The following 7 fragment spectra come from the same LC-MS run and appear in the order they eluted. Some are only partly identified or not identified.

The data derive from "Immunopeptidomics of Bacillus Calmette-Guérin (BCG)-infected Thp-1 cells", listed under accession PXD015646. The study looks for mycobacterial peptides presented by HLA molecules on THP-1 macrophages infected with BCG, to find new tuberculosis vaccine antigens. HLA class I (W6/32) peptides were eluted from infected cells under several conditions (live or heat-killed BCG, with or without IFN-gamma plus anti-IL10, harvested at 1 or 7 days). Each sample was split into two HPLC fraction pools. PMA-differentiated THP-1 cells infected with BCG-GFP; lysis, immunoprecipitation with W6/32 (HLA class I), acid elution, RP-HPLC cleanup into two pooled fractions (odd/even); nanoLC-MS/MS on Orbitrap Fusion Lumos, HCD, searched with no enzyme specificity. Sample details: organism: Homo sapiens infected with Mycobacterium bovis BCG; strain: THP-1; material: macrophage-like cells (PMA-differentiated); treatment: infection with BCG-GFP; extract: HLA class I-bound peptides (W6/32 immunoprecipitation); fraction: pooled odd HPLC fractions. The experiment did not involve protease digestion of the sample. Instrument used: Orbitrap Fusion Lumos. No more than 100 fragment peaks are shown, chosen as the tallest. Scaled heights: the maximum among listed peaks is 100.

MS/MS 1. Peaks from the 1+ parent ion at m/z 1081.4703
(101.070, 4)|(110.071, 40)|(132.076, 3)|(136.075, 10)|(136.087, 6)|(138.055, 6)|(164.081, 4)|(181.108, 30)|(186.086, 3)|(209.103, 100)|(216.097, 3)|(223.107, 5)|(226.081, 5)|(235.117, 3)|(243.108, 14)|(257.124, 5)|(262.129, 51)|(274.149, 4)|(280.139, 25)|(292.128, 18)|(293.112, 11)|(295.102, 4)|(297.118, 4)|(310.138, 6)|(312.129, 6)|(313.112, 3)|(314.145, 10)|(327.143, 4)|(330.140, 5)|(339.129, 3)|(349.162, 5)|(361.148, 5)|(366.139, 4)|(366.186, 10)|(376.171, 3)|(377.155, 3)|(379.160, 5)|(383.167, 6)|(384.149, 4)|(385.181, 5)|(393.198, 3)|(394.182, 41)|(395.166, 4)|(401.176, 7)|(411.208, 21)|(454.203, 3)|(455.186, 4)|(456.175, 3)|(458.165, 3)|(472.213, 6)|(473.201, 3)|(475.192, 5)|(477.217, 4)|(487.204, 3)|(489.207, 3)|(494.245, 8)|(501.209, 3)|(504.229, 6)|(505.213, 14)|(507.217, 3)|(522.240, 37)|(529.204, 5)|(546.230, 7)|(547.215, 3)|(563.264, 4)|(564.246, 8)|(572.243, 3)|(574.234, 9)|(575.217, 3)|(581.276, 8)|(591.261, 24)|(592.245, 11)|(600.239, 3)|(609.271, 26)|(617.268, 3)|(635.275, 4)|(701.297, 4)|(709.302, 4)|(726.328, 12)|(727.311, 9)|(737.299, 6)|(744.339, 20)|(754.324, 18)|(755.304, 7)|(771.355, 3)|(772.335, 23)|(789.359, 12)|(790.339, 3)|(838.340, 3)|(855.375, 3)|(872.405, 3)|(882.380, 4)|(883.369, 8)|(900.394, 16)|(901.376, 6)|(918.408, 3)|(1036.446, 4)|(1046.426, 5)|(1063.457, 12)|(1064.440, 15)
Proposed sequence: HAANQSYQY - high, 99%
Chemical formula: C47H64N14O16
Monoisotopic mass: 1080.4625 Da
Mass error: +0.5 ppm
Source protein: Alpha-actinin-4 (ACTN4, O43707)
Location: 5-13
Fragment ions:
ion	m/z
Q immonium	101.07
H immonium	110.07
Y immonium	136.08
a2	181.11
int(AN)	186.09
b2	209.10
int(QS)	216.10
int(NQ)	243.11
int(AAN)	257.12
b3	280.14
y2-H2O	292.13
y2	310.14
int(NQS-H2O)	312.13
int(ANQ)	314.15
int(NQS)	330.14
int(QSY-H2O)	361.15
a4	366.19
b4-H2O	376.17
b4-NH3	377.16
int(QSY)	379.16
int(AANQ)	385.18
b4	394.18
int(ANQS)	401.18
y3	473.20
a5	494.25
b5-H2O	504.23
b5-NH3	505.21
int(QSYQ)	507.22
b5	522.24
a6	581.28
b6-H2O	591.26
b6-NH3	592.25
b6	609.27
a7	744.34
b7-H2O	754.32
b7-NH3	755.30
b7	772.34
b8-H2O	882.38
b8-NH3	883.37
b8	900.39
prec-H2O	1063.46
prec-NH3	1064.44

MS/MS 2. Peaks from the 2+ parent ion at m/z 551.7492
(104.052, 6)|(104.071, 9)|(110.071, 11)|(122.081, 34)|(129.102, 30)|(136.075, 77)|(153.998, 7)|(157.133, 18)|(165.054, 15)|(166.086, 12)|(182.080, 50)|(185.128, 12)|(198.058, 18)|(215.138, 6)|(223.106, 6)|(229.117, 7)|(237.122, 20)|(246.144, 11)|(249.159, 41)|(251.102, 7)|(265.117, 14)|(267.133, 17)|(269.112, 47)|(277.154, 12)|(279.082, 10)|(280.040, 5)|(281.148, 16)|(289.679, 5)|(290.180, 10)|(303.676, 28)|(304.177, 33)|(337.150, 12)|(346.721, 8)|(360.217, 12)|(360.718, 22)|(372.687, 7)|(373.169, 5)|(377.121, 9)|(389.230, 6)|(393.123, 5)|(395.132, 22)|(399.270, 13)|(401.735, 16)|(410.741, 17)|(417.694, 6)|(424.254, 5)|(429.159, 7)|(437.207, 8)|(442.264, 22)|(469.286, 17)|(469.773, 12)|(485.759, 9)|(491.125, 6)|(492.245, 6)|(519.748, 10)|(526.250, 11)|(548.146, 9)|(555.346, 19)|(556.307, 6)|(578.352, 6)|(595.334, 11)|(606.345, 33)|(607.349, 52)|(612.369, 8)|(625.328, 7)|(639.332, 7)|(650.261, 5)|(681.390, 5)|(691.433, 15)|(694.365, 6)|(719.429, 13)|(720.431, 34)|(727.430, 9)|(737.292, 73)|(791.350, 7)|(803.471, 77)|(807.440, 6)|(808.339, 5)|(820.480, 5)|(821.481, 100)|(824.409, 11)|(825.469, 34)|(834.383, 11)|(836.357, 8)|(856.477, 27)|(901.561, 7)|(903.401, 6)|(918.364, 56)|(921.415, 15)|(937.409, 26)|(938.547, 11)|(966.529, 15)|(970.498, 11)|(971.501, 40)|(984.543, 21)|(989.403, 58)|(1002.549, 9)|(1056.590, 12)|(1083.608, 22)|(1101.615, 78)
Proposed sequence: M(+15.99)MNAIKESY - low, 55% or MM(+15.99)NAIKESY - very low, 35%
The site of the modification is ambiguous.
Source protein: Polycomb protein EED (EED, O75530)
Location: 270-278
Fragment ions (first sequence):
ion	m/z
M immonium	104.05
Y immonium	136.08
y1	182.08
y2-H2O	251.10
y2	269.11
b2	279.08
b3	393.12
b7²⁺	417.69
prec-CH4SO²⁺	519.75
y4	526.25
y5	639.33
y7	824.41
b7	834.38
b8-H2O	903.40
b8	921.42
Looks chimeric with: RLAQHITYV, 2+, precursor 550.81. Ions: y2 281.15, b4 469.29, b5 606.35, b6 719.43, b7 820.48

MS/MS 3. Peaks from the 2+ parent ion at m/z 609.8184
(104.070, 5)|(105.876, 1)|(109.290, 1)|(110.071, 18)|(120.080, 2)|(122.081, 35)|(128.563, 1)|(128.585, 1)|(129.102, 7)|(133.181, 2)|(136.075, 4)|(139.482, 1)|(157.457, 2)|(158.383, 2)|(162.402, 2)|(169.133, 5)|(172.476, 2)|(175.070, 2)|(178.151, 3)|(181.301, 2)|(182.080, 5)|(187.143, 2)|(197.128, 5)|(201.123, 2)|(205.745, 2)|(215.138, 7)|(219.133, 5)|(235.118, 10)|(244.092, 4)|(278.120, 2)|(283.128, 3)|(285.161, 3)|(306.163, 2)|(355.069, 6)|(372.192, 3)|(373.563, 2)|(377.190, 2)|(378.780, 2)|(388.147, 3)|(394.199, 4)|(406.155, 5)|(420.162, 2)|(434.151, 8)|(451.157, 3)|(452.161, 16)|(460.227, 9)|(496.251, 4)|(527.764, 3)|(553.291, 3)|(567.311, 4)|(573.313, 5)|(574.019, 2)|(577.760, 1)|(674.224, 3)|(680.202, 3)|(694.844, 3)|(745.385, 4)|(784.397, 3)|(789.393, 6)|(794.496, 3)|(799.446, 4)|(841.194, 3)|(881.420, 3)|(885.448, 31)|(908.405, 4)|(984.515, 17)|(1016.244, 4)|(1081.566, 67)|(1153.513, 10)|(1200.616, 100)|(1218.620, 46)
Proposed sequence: HPVTMRTITY - high, 99%
Chemical formula: C54H87N15O15S
Monoisotopic mass: 1217.6227 Da
Mass error: -0.4 ppm
Source protein: 4'-phosphopantetheine phosphatase (PANK4, Q9NVE7)
Location: 329-338
Fragment ions:
ion	m/z
H immonium	110.07
Y immonium	136.08
y1	182.08
b2	235.12
y2	283.13
y6	784.40
y7	885.45
y8	984.52
y9	1081.57
prec	1218.62

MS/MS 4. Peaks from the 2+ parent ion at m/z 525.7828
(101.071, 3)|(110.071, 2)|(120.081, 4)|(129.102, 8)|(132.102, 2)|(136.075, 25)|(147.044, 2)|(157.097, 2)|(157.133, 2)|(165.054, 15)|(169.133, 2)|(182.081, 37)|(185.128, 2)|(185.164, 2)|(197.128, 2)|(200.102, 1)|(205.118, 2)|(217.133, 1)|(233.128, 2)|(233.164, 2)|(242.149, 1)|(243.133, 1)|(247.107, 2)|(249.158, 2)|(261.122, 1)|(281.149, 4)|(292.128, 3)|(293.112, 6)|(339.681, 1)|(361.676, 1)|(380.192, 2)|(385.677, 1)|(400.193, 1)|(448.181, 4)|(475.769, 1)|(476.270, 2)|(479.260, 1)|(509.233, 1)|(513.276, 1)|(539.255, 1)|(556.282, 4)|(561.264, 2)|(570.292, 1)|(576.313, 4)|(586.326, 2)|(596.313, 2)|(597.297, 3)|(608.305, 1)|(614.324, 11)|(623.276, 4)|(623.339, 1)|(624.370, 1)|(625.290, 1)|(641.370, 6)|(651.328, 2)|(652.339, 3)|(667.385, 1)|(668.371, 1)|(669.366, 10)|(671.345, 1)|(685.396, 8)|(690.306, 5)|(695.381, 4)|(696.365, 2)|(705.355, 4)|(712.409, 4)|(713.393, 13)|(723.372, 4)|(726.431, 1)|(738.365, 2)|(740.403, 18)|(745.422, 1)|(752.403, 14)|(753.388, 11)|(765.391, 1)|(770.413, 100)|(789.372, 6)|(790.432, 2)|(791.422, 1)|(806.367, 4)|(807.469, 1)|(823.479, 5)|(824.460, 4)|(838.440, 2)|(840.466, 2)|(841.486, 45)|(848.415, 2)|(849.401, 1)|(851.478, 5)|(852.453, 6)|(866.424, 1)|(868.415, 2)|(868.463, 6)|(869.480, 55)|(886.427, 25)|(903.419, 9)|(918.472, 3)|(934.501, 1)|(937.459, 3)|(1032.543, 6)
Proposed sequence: QDRLTVGVY - high, 99%
Chemical formula: C46H75N13O15
Monoisotopic mass: 1049.5506 Da
Mass error: +0.5 ppm
Source protein: Growth arrest and DNA damage-inducible protein GADD45 beta (GADD45B, O75293)
Location: 33-41
Fragment ions:
ion	m/z
a1	101.07
int(VG-CO)	129.10
Y immonium	136.08
int(VG)	157.10
y1	182.08
y2	281.15
b3	400.19
b4	513.28
a5	586.33
b5-H2O	596.31
b5-NH3	597.30
b5	614.32
a6	685.40
b6-H2O	695.38
b6-NH3	696.37
b6	713.39
b7-H2O	752.40
b7-NH3	753.39
b7	770.41
y7	807.47
a8	841.49
b8-H2O	851.48
b8-NH3	852.45
b8	869.48
Looks chimeric with: YPVEIHEY, 2+, precursor 525.25. Ions: b2 261.12, y3 448.18, y4 561.26, y5 690.31, y6 789.37, b7 868.42, y7 886.43

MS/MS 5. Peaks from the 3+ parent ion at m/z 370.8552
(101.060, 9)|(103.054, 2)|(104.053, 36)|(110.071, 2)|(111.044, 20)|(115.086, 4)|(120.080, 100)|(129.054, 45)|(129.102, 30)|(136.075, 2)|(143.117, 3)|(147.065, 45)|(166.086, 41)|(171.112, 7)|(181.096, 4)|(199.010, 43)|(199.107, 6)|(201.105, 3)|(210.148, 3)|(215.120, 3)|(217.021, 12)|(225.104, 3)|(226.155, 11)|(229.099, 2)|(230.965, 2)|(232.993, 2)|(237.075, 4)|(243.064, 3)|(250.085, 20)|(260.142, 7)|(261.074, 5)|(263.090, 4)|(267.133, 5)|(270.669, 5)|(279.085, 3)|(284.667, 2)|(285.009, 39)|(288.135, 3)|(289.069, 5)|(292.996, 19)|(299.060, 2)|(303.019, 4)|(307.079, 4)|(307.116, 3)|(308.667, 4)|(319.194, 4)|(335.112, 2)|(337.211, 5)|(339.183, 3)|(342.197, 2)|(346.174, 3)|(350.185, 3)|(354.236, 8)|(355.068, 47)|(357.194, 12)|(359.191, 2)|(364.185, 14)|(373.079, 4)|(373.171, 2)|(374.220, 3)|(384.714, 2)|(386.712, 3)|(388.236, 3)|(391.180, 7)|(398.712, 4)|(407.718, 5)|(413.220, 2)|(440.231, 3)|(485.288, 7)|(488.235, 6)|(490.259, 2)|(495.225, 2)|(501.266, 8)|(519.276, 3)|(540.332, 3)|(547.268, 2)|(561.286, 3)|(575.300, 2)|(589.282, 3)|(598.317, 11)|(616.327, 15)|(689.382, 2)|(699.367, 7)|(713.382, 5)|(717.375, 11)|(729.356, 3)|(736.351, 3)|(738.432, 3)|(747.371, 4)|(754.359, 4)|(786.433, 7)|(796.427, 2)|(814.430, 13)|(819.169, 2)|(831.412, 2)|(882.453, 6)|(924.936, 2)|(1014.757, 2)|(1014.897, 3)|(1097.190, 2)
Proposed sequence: MPKMKMPTF - high, 99%
Chemical formula: C50H83N11O11S3
Monoisotopic mass: 1109.5436 Da
Mass error: +0.2 ppm
Source protein: Neuroblast differentiation-associated protein AHNAK (AHNAK, Q09666)
Location: 628-636
Fragment ions:
ion	m/z
M immonium	104.05
F immonium	120.08
y1	166.09
a2	201.11
b2	229.10
y2	267.13
b5²⁺	308.67
b3-H2O	339.18
y3-H2O	346.17
b3	357.19
y3	364.19
int(KMK)	388.24
int(MKM)	391.18
int(PKMK)	485.29
b4	488.24
y8²⁺	490.26
y4	495.23
int(KMKM)	519.28
b5-H2O	598.32
b5	616.33
int(PKMKMP)	713.38
b6-H2O	729.36
y6-H2O	736.35
b6	747.37
y6	754.36
y7	882.45

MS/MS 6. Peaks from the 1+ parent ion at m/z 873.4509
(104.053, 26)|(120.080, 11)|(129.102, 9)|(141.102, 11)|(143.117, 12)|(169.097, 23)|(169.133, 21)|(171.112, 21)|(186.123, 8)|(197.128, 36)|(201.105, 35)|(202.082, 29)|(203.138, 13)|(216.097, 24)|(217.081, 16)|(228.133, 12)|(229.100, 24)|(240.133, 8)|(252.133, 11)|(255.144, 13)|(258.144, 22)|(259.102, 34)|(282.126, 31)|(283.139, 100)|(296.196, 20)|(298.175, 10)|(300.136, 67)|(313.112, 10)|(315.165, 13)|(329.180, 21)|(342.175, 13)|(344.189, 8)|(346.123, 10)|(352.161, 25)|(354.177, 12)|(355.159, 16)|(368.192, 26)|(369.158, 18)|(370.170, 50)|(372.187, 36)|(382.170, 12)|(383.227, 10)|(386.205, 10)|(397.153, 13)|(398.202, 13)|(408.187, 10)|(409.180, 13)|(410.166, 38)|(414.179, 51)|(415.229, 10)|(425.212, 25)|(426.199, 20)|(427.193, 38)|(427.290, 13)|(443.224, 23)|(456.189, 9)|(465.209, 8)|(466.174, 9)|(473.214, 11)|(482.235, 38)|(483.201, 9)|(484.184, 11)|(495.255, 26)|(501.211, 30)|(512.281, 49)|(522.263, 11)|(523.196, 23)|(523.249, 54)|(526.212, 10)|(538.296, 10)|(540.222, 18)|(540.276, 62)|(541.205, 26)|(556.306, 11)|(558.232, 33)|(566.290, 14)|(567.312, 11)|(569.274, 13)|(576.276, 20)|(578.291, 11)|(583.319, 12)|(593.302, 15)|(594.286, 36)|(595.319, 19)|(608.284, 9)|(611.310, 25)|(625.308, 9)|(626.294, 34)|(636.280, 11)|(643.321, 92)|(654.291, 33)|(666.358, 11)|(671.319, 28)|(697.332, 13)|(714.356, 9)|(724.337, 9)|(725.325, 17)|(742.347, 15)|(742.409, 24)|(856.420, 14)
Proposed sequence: MPANSGLAL - high, 99%
Chemical formula: C37H64N10O12S
Monoisotopic mass: 872.4426 Da
Mass error: +1.2 ppm
Source protein: Zinc finger C3H1 domain-containing protein (ZFC3H1, O60293)
Location: 1867-1875
Fragment ions:
ion	m/z
M immonium	104.05
a2	201.11
y2	203.14
b2	229.10
int(SGL-H2O)	240.13
int(SGL)	258.14
int(NSG)	259.10
int(PAN)	283.14
b3	300.14
int(SGLA)	329.18
int(PANS)	370.17
int(NSGL)	372.19
b4-NH3	397.15
b4	414.18
int(PANSG)	427.19
a5	473.21
b5-H2O	483.20
b5-NH3	484.18
b5	501.21
b6-H2O	540.22
int(PANSGL)	540.28
b6-NH3	541.21
y6-H2O	556.31
b6	558.23
a7	643.32
b7-NH3	654.29
b7	671.32
a8	714.36
b8-H2O	724.34
b8-NH3	725.33
b8	742.35
y8	742.41
prec-NH3	856.42

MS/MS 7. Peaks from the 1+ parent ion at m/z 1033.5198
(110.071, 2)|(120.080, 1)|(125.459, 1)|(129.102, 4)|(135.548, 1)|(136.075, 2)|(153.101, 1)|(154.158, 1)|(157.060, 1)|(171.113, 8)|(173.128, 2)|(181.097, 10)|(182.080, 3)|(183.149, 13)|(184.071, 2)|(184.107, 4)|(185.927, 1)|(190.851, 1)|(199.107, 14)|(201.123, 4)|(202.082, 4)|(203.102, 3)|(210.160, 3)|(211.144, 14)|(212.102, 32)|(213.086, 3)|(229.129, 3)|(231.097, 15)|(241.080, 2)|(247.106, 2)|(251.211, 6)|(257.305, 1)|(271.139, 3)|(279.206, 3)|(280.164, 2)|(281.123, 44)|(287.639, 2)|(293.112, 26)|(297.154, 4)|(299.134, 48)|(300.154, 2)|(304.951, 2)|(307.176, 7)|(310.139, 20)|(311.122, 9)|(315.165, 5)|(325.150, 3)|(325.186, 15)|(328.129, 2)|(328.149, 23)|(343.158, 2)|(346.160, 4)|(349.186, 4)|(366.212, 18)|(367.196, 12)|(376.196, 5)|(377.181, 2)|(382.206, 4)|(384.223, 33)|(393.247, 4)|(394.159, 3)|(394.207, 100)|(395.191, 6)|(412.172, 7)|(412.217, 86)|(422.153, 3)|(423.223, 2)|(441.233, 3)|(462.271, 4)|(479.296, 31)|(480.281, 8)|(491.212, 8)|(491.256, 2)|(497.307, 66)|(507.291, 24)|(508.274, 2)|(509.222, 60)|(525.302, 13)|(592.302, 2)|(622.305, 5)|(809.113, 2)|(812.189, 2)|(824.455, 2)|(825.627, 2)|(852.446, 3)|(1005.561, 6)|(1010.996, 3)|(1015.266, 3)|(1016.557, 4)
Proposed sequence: LPNSLPTEY - high, 99%
Chemical formula: C47H72N10O16
Monoisotopic mass: 1032.5128 Da
Mass error: -0.2 ppm
Source protein: DNA polymerase eta (POLH, Q9Y253)
Location: 563-571
Fragment ions:
ion	m/z
Y immonium	136.08
y1	182.08
a2	183.15
b2	211.14
int(PNS-H2O)	281.12
y2-H2O	293.11
int(NSL-H2O)	297.15
int(PNS)	299.13
int(PTE-H2O)	310.14
y2	311.12
int(NSL)	315.17
b3	325.19
int(PTE)	328.15
a4	384.22
y3-H2O	394.16
b4-H2O	394.21
b4-NH3	395.19
y3	412.17
b4	412.22
int(LPTE)	441.23
y4-H2O	491.21
a5	497.31
b5-H2O	507.29
b5-NH3	508.27
y4	509.22
b5	525.30
y5	622.31
b8	852.45